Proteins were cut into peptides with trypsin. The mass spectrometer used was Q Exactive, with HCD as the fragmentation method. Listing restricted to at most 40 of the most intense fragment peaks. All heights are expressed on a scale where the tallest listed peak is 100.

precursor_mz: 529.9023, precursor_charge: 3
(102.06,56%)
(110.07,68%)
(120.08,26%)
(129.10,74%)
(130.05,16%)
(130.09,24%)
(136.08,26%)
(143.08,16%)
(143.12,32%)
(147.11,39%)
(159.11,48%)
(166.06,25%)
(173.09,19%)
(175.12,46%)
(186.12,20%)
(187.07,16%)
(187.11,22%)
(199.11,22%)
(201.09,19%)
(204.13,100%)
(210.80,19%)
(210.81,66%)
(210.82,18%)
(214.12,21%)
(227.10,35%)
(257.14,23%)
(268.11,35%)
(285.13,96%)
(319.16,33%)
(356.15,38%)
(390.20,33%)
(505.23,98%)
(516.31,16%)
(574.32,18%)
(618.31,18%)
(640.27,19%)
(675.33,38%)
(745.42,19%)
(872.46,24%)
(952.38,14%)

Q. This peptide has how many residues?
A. It has 15 residues.

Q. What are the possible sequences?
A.
1. FHPEEEGSGLDADGK (prob. 99%)

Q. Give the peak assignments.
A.
147.11 → y1
204.13 → y2
319.16 → y3
390.20 → y4
505.23 → y5
618.31 → y6
675.33 → y7
285.13 → b2
640.27 → b5
129.10 → y1-H2O
130.09 → y1-NH3
186.12 → y2-H2O
187.11 → y2-NH3
952.38 → b9-H2O
257.14 → a2
187.07 → int. EG
199.11 → int. PE-CO
227.10 → int. PE
356.15 → int. PEE
102.06 → E immonium
110.07 → H immonium
120.08 → F immonium

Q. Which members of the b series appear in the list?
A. b2 and b5.

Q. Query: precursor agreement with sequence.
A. Since the calculated m/z is 529.9022, the error works out to +0.1 ppm.

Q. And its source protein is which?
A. Phosphoglycerate kinase (BOX15_Mlig006091g1, A0A267EWT1), residues 122 to 136; number of other genes with the same peptide: 4.